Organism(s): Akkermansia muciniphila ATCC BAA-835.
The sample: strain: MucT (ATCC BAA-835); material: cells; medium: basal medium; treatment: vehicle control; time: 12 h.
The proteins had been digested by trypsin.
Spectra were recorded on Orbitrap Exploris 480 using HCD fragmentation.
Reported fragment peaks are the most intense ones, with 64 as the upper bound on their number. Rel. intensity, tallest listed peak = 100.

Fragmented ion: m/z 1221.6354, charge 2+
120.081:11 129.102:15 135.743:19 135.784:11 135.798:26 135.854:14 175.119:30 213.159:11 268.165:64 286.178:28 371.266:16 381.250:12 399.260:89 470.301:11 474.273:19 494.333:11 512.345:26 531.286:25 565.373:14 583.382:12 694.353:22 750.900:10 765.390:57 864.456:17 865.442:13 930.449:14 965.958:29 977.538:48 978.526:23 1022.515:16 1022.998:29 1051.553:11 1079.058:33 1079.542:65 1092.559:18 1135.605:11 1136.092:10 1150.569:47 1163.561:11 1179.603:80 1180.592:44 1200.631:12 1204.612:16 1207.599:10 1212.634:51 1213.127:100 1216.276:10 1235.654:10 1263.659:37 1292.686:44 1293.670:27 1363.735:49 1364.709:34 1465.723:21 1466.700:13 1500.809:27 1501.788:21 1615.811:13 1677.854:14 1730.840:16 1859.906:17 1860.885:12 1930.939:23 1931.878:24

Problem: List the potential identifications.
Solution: ATILIAEDDHAISDLVAYNLER (confidence 99%)

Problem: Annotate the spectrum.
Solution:
- p-NH3++, 1213.127
- b4, 399.260
- y10, 1179.603
- b10, 1079.542
- b3-H2O, 268.165
- y6, 765.390
- p-H2O++, 1212.634
- y12, 1363.735
- y8, 977.538
- b11, 1150.569
- y11, 1292.686
- b12, 1263.659
- y19++, 1079.058
- y1, 175.119
- y17++, 965.958
- b3, 286.178
- y13, 1500.809
- b5, 512.345
- y4, 531.286
- y17, 1930.939
- y5, 694.353
- b14, 1465.723
- y9, 1092.559
- y7, 864.456
- y16, 1859.906
- y15, 1730.840
- y18++, 1022.515
- a4, 371.266
- y16++, 930.449
- b6-H2O, 565.373
- b16, 1677.854
- y14, 1615.811
- b6, 583.382
- b4-H2O, 381.250
- b5-H2O, 494.333
- y20++, 1135.605
- int(LV), 213.159
- y13++, 750.900